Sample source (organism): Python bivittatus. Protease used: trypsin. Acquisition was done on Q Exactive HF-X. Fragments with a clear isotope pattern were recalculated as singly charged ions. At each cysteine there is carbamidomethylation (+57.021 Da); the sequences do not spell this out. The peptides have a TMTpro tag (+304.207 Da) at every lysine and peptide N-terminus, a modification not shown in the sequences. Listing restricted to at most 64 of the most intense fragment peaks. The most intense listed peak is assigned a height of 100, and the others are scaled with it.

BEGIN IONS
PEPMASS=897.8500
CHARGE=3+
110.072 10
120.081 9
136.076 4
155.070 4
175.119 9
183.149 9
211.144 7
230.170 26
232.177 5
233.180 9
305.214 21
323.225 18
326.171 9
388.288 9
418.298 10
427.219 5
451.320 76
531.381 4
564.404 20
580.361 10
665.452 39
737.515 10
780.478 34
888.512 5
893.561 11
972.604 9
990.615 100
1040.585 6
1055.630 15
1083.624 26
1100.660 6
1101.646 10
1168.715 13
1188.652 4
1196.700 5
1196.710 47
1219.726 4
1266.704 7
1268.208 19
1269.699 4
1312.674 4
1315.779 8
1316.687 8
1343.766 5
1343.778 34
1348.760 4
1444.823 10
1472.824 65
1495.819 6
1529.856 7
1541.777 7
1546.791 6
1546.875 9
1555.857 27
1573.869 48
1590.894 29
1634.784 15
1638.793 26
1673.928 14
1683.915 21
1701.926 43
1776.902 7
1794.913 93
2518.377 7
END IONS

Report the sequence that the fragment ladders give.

The precursor's neutral mass is 2690.528 Da, given m/z 897.8500 and charge 3+.

y series, read from the C-terminus, beginning at water plus a proton (19.018):
y1 451.320: +432.302 = K(+304.21)
y2 564.404: +113.084 = L/I
y3 665.452: +101.048 = T
y4 780.478: +115.026 = D
y5 893.561: +113.083 = L/I
y6 990.615: +97.054 = P
y8 1219.726: +229.111 = maybe Q + T; order not shown
y9 1348.760: +129.034 = E
y10 1495.819: +147.059 = F
Gap from the last y ion to MH+: 1195.72 = a gap, not read here

For the b series, read from the N-terminus and start from a proton (1.007):
b1 737.515: +736.508 = K(+304.21) with the terminal +304.21
b3 1083.624: +346.109 = maybe C(+57.02) + W; order not shown
b4 1196.710: +113.086 = L/I
b5 1343.778: +147.068 = F
b6 1472.824: +129.046 = E
b7 1573.869: +101.045 = T
b8 1701.926: +128.057 = Q

What the steps support is K{346.109}LFETQPLDTLK; they leave the rest open. I and L are not distinguished.

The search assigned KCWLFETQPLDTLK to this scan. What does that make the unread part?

346.109: C(cam)W, 346.110 by calculation
The peptide's calculated mass is 2690.529 Da.

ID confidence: confident
Labelled peaks: 451.320 = y1, 564.404 = y2, 665.452 = y3, 780.478 = y4, 893.561 = y5, 990.615 = y6, 1219.726 = y8, 1348.760 = y9, 1495.819 = y10, 737.515 = b1, 1083.624 = b3, 1196.710 = b4, 1343.778 = b5, 1472.824 = b6, 1573.869 = b7, 1701.926 = b8, 972.604 = y6-H2O, 1100.660 = y7-H2O, 1101.646 = y7-NH3, 1590.894 = y11-H2O, 1555.857 = b7-H2O, 1683.915 = b8-H2O, 1055.630 = a3, 1168.715 = a4, 1315.779 = a5, 1444.823 = a6, 1673.928 = a8, 183.149 = int(PL-CO), 211.144 = int(PL), 326.171 = int(PLD), 427.219 = int(PLDT), 120.081 = imm. F, 305.214 = intact tag